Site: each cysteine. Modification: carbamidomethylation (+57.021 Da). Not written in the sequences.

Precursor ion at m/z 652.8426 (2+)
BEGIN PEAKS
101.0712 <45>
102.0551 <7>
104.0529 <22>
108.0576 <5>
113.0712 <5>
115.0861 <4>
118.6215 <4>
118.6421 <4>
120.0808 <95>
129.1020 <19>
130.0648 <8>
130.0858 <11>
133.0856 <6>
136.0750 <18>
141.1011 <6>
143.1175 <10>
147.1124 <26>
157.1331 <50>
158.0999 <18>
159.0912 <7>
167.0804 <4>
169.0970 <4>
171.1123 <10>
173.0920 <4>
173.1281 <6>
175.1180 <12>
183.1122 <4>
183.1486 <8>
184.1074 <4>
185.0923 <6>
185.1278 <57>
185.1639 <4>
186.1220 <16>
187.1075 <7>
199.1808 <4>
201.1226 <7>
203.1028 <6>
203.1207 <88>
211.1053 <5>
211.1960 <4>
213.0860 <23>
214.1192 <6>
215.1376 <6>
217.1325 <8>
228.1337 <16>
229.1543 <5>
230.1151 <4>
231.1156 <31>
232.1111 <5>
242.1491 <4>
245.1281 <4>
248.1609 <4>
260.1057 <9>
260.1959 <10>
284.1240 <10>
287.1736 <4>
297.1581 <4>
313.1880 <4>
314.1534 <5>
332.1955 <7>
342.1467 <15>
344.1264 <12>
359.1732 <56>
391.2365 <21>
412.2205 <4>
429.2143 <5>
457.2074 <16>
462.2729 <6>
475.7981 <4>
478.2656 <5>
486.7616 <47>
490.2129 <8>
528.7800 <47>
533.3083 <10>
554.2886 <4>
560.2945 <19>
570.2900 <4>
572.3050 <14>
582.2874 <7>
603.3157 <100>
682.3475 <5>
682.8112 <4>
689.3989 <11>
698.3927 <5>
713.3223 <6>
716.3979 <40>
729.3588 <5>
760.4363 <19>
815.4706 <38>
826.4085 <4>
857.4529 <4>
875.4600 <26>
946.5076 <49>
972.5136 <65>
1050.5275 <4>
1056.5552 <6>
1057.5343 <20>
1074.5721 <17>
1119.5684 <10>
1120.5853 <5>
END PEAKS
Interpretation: MVQMVLPDMLK
Confidence: 99%
PTMs: none; Elemental formula: C57H101N13O15S3; Share of listed intensity explained: 45%; Precursor neutral mass: 1303.671 Da
Assignments: {"y(1)": 147.11, "y(2)": 260.20, "y(3)": 391.24, "y(5)": 603.32, "y(6)": 716.40, "y(7)": 815.47, "y(8)": 946.51, "y(9)": 1074.57, "b(2)": 231.12, "b(3)": 359.17, "b(4)": 490.21, "y(1)-H2O": 129.10, "y(1)-NH3": 130.09, "y(6)-H2O": 698.39, "y(9)-H2O": 1056.56, "y(9)-NH3": 1057.53, "y(9)-H2O 2+": 528.78, "b(3)-NH3": 342.15, "a(2)": 203.12, "int. PDM": 344.13, "int. LPDM": 457.21, "imm. Q": 101.07, "imm. M": 104.05}

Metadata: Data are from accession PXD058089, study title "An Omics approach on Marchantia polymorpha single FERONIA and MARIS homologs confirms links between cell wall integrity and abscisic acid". Species: Marchantia polymorpha. The digesting enzyme was trypsin. The measurements used Q Exactive Plus as the mass spectrometer and HCD for fragmentation.